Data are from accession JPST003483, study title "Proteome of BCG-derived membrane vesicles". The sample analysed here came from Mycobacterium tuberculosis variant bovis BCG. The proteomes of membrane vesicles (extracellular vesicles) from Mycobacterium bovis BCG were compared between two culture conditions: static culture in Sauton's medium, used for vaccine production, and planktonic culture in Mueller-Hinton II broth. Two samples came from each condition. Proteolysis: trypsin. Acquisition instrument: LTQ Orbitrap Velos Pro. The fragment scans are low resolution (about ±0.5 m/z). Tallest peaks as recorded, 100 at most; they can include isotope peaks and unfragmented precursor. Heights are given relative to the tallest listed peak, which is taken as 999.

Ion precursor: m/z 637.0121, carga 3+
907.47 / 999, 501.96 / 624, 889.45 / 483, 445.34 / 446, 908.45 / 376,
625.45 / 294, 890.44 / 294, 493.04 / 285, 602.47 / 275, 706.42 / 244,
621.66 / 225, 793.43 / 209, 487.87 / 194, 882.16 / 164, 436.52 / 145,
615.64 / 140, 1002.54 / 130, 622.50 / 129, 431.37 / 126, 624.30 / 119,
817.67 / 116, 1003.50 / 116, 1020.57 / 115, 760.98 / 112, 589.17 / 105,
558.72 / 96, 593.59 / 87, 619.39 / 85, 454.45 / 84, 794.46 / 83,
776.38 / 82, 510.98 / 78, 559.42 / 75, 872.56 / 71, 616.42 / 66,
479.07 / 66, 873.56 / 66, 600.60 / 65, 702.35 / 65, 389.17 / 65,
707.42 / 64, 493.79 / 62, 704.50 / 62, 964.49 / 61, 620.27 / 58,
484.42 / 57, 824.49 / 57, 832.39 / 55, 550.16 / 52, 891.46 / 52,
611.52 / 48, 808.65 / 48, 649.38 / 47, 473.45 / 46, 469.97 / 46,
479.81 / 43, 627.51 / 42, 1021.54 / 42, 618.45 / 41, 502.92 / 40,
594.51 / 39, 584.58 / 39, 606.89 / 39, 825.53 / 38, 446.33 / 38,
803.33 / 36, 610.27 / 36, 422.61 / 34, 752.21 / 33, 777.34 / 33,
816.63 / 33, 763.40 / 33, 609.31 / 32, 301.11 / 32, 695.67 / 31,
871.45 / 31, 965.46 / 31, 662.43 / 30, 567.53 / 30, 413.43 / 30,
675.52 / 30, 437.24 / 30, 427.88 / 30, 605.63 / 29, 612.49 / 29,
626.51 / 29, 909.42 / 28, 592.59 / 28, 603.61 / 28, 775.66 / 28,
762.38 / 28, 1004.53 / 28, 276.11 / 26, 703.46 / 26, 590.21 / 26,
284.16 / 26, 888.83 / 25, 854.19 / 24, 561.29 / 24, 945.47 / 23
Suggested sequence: (cam)-DKM(ox)LTNLINSGFILEK, probability 45% or DK(cam)M(ox)LTNLINSGFILEK, probability 20% or D(cam)KM(ox)LTNLINSGFILEK, probability 10%
Localization is not certain.
Measured neutral mass: 1908.014 Da
Peak labels under the best match:
y8: 907.47
b8^2: 501.96
b7: 889.45
b7^2: 445.34
y8 13C: 908.45
b7 13C: 890.44
b10^2: 602.47
y6: 706.42
y7: 793.43
b15^2: 882.16
b8: 1002.54
y11^2: 624.30
b14^2: 817.67
y9: 1020.57
b13^2: 760.98
y8^2: 454.45
y7 13C: 794.46
b6: 776.38
y6 13C: 707.42
y5: 649.38
y9 13C: 1021.54
b6 13C: 777.34
b2: 301.11
b7-H2O: 871.45
y2: 276.11
b2-NH3: 284.16
b4: 561.29